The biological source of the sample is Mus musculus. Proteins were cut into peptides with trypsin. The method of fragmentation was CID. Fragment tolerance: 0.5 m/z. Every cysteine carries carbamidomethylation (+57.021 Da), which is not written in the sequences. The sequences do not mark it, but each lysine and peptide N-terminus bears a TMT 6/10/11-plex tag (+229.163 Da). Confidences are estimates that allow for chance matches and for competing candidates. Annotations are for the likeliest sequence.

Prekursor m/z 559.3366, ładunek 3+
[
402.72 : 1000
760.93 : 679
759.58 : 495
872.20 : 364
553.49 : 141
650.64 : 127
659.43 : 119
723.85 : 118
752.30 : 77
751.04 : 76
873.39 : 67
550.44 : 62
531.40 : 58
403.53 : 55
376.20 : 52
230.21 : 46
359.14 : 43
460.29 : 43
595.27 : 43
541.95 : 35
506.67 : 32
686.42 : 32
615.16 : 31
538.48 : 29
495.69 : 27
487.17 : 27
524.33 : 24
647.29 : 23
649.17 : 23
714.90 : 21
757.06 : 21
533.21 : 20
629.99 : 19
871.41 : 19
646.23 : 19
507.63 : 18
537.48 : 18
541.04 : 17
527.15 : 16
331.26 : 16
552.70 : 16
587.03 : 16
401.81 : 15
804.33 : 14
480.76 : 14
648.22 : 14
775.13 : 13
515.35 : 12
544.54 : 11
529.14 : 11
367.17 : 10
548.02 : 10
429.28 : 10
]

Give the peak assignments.
y(1) at 376.20 | y(3)²⁺ at 402.72 | y(4)²⁺ at 460.29 | b(2) at 487.17 | y(5)²⁺ at 495.69 | y(6)²⁺ at 531.40 | parent-H2O³⁺ at 553.49 | y(7)²⁺ at 595.27 | b(3) at 615.16 | b(8)²⁺ or y(8)-H2O²⁺ at 650.64 | y(8)²⁺ at 659.43 | b(4) at 686.42 | b(6) at 872.20 | b(6)+i at 873.39

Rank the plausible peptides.
EQQAADAKK
P(correct): 0.99
Lower-ranked matches: none in contention

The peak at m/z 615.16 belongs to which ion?
m/z 615.16 represents b(3), namely the first 3 residues (EQQ), charge 1+.

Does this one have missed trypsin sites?
Yes: after K8 (1 in all).

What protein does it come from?
ADP-ribosylation factor GTPase-activating protein 2 (Arfgap2, Q99K28), residues 255 to 263.

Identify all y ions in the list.
y1, y3, y4, y5, y6, y7 and y8.